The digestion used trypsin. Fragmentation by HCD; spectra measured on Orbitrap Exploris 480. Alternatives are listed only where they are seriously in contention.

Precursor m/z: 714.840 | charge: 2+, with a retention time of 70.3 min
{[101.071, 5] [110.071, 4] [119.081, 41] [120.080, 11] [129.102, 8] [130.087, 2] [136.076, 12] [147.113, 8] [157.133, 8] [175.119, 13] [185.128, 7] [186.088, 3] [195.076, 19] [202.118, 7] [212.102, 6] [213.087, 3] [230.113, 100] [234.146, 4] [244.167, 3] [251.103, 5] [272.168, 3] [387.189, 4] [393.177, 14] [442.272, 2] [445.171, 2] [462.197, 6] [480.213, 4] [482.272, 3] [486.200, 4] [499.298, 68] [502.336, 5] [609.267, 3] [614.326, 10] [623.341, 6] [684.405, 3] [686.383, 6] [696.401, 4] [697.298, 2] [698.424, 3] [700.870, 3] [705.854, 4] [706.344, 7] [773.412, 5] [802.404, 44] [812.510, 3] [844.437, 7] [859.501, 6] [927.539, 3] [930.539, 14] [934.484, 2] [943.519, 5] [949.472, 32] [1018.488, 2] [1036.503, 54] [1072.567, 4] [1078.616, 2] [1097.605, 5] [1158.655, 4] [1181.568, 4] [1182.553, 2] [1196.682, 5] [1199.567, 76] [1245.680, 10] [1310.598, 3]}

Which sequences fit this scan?
1. TQYSFSTDPNLR, probability 99%

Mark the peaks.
{"101.071": "immonium Q", "120.080": "immonium F", "136.076": "immonium Y", "175.119": "y1", "202.118": "a2", "212.102": "b2-H2O", "213.087": "b2-NH3", "230.113": "b2", "251.103": "int(YS)", "393.177": "b3", "462.197": "b4-H2O", "480.213": "b4", "482.272": "y4-NH3", "499.298": "y4", "609.267": "b5-H2O", "614.326": "y5", "802.404": "y7", "949.472": "y8", "1018.488": "y9-H2O", "1036.503": "y9", "1199.567": "y10", "1310.598": "y11-NH3"}

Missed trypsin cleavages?
None.

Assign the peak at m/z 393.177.
Ion b3 is the peak at m/z 393.177: the first 3 residues (TQY), charge 1+.